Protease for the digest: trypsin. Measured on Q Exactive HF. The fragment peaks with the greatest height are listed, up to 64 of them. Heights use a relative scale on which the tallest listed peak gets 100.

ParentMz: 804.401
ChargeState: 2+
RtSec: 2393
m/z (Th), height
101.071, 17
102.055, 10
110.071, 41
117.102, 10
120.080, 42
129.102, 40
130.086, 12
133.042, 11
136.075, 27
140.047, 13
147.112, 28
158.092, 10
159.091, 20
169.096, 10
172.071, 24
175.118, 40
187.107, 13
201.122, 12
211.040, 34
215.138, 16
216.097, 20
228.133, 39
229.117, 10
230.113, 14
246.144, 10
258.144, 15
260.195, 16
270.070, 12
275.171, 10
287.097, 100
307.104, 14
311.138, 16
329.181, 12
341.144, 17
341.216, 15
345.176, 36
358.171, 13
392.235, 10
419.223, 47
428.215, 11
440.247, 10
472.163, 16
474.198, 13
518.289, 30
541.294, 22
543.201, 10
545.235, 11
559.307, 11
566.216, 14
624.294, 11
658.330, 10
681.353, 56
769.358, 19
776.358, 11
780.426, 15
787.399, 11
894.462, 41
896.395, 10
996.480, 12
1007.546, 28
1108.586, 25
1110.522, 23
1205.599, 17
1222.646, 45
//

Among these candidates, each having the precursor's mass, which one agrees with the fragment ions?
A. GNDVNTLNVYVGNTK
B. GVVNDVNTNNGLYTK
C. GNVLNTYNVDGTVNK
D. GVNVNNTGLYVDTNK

Answer: A
Count the b and y ions that match: 11 for A, 1 for B, 4 for C and 1 for D.

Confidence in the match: 90%
What each peak is:
129.102 y1-H2O
130.086 y1-NH3
136.075 imm Y
147.112 y1
172.071 b2
215.138 int TL
216.097 int NT
228.133 int LN
270.070 b3-NH3
287.097 b3
329.181 int NTL
345.176 y3-NH3
419.223 y4
518.289 y5
681.353 y6
780.426 y7
894.462 y8
1007.546 y9
1108.586 y10
1205.599 y11-NH3
1222.646 y11